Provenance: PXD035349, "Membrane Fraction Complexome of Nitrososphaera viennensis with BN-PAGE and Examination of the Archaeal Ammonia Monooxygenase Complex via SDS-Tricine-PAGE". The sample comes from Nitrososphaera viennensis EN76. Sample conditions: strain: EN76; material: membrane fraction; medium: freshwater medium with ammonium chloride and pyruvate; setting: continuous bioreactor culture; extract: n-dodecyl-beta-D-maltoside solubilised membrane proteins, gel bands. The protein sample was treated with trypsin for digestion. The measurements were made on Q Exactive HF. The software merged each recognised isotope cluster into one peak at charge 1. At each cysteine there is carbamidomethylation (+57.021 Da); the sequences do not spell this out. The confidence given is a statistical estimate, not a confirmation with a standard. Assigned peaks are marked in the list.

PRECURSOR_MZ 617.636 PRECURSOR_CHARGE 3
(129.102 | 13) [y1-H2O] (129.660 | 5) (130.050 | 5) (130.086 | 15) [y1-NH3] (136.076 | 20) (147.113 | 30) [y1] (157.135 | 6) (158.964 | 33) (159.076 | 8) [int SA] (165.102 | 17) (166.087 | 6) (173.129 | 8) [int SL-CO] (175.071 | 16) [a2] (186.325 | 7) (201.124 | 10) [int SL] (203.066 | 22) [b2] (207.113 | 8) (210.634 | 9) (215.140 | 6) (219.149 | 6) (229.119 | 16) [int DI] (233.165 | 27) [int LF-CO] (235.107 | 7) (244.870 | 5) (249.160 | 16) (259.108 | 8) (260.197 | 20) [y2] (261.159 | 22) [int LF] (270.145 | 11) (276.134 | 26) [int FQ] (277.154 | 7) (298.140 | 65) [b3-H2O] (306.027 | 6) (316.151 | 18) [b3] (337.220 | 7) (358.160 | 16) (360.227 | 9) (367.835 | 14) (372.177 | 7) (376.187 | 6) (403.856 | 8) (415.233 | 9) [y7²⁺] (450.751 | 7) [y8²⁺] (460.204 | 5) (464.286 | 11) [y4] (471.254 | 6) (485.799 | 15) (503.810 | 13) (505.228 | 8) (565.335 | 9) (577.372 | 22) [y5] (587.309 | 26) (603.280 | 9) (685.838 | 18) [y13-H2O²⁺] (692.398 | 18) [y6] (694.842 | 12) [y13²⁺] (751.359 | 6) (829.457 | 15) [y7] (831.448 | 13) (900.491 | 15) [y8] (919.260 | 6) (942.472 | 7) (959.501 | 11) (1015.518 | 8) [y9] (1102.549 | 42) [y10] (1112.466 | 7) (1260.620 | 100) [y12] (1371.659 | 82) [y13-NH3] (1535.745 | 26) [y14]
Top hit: DSLFQSASDAHDIGFLK
Est. probability: 99%
Molecular formula: C82H123N21O28
Calculated monoisotopic mass: 1849.8846 Da
Intensity explained: 64%
Bonds covered: 13 of 16
Residues the ladder does not order: D1-S2, S6-A7, G14-F15